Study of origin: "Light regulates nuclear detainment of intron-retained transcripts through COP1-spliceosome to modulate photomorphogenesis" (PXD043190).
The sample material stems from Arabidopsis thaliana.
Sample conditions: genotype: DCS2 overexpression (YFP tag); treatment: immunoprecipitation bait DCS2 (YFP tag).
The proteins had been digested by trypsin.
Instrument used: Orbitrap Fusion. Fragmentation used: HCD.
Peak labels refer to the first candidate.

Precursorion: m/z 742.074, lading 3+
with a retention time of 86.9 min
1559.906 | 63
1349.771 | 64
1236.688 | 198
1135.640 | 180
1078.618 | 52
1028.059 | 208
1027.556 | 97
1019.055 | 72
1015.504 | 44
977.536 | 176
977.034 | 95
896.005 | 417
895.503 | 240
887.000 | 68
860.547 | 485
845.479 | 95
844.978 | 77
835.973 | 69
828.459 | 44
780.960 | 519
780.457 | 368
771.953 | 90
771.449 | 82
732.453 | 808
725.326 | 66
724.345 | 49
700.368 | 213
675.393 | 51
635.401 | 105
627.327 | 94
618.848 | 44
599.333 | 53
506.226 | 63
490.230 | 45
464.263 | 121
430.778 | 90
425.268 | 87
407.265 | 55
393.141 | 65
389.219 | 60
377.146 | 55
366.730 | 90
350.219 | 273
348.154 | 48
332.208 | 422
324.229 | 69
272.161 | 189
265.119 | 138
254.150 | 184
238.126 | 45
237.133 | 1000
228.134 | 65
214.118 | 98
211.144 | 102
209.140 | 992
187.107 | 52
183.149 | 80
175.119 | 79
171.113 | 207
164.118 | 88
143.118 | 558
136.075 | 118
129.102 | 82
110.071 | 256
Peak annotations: 110.071 (immonium H), 136.075 (immonium Y), 143.118 (a2), 171.113 (b2), 175.119 (y1), 183.149 (internal-PL-CO), 211.144 (internal-PL), 254.150 (b3-H2O), 265.119 (internal-TY), 272.161 (b3), 324.229 (internal-PLL), 366.730 (y6^2+), 377.146 (internal-TGW(diox)), 430.778 (y7^2+), 490.230 (internal-LTGW(diox)), 618.848 (y10^2+), 635.401 (y5), 675.393 (y11^2+), 700.368 (internal-PLLTGW(diox)), 732.453 (y6), 771.449 (y13-H2O^2+), 771.953 (y13-H2O^2+ 13C), 780.457 (y13^2+), 780.960 (y13^2+ 13C), 835.973 (y14-H2O^2+), 844.978 (y14^2+), 845.479 (y14^2+ 13C), 860.547 (y7), 895.503 (y15^2+), 896.005 (y15^2+ 13C), 977.034 (y16^2+), 977.536 (y16^2+ 13C), 1027.556 (y17^2+), 1028.059 (y17^2+ 13C), 1078.618 (y8), 1135.640 (y9), 1236.688 (y10), 1349.771 (y11), 1559.906 (y13)
Proposed peptide: GITYTEPLLTGW(diox)KPPLHIR
ID confidence: 0.90
Modified residues: dioxidation on W12; Elemental formula: C104H162N26O28; Matched intensity: 63%; Cleavages seen: 13 of 18; Protein: DEAD-box ATP-dependent RNA helicase 35 (RH35, Q9LU46); Protein positions: 100-118; Taxon: Arabidopsis thaliana; Measured neutral mass: 2223.200 Da